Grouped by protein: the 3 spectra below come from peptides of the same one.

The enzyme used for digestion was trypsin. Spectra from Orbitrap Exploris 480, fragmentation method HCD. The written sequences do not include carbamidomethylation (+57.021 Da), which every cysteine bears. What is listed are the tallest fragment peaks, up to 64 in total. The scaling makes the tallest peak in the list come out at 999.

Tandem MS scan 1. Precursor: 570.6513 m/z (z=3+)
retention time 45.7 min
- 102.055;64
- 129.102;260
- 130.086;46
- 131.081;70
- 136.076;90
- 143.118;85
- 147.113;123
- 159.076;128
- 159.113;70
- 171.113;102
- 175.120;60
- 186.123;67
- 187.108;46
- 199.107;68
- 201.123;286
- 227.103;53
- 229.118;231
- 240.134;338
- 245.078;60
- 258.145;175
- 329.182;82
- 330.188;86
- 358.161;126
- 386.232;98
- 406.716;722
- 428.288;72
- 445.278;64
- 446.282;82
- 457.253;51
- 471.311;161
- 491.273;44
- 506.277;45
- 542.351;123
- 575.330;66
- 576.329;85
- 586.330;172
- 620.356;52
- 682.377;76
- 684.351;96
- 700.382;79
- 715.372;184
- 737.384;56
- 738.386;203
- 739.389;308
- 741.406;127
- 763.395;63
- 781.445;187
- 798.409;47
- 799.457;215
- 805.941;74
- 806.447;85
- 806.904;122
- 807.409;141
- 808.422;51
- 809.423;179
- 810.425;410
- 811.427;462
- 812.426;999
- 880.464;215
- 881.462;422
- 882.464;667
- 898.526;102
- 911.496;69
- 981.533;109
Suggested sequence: VEEIKTVVPEDARPK
Probability correct: 0.99
Annotation:
102.055	imm. E
129.102	y1-H2O
130.086	y1-NH3
147.113	y1
201.123	a2
229.118	b2
358.161	b3
406.716	y7++
428.288	KTVV internal
586.330	y5
620.356	y11++
682.377	b6-H2O
700.382	b6
715.372	y6
781.445	b7-H2O
799.457	b7
805.941	y14++
806.447	y14++ isotope
812.426	y7
898.526	b8
911.496	y8

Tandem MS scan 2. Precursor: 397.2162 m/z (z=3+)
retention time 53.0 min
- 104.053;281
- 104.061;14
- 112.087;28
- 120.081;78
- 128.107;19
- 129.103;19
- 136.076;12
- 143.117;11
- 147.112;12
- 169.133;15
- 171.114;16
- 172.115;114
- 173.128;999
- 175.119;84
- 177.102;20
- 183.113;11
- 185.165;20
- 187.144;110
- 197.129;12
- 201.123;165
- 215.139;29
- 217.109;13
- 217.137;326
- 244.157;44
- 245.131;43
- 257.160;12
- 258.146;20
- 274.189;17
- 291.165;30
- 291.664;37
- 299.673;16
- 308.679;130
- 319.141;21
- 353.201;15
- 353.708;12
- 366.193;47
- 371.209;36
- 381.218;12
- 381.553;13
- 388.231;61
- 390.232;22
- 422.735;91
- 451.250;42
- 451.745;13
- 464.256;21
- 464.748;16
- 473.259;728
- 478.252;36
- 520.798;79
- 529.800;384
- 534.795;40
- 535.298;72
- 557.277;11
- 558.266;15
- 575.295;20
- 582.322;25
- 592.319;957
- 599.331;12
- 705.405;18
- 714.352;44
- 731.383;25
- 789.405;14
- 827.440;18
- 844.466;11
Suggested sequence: MLTLDEVGRR
Probability correct: 0.98
Annotation:
104.053	imm. M
112.087	imm. R-NH3
175.119	y1
187.144	LT-CO internal
197.129	LT-H2O internal
215.139	LT internal
217.137	a2
244.157	y4++
245.131	b2
299.673	y5-H2O++
308.679	y5++
366.193	y6++
422.735	y7++
464.256	y8-H2O++
464.748	y8-NH3++
473.259	y8++
520.798	y9-H2O++
529.800	y9++
599.331	y5-NH3
714.352	y6-NH3
731.383	y6
827.440	y7-NH3
844.466	y7
Likely co-fragmented peptide: SLGFNVR [z=2] - b2 201.123, b3 258.146, y2 274.189, y3 388.231, y4 535.298, y5 592.319, y6 705.405

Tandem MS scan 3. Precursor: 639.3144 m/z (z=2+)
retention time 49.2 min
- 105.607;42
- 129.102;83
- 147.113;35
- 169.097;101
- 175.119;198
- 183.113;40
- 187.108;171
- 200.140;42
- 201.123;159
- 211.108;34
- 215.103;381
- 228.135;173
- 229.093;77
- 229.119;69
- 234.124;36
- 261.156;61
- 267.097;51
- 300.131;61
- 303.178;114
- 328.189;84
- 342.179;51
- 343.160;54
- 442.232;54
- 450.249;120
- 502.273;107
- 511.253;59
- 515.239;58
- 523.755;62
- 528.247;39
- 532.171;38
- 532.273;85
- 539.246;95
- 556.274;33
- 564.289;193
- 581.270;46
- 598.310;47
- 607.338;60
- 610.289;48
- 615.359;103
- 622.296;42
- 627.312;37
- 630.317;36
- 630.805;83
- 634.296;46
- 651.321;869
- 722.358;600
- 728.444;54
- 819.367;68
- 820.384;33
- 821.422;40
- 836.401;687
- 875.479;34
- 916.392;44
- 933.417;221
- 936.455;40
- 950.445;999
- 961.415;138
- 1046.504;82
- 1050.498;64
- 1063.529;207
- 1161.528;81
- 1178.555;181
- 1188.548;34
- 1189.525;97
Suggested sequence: VDINNASNFQR
Probability correct: 0.99
Annotation:
175.119	y1
187.108	a2
200.140	IN-CO internal
201.123	DI-CO internal
215.103	b2
228.135	IN internal
229.093	NN internal
229.119	DI internal
300.131	NNA internal
303.178	y2
328.189	b3
342.179	INN internal
343.160	DIN internal
442.232	b4
450.249	y3
523.755	y9-NH3++
532.273	y9++
539.246	b5-NH3
556.274	b5
564.289	y4
581.270	y10-NH3++
610.289	b6-NH3
627.312	b6
630.805	precursor-NH3++
634.296	y5-NH3
651.321	y5
722.358	y6
819.367	y7-NH3
836.401	y7
933.417	y8-NH3
950.445	y8
1046.504	y9-NH3
1063.529	y9
1161.528	y10-NH3
1178.555	y10

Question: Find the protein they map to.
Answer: Translation initiation factor IF-2 (infB, A0A139KU12, Bacteroides intestinalis).

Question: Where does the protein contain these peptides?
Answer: VEEIKTVVPEDARPK (92-106), VDINNASNFQR (342-352), MLTLDEVGRR (818-827).

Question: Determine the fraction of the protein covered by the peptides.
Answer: 36 of its 1036 residues (3%).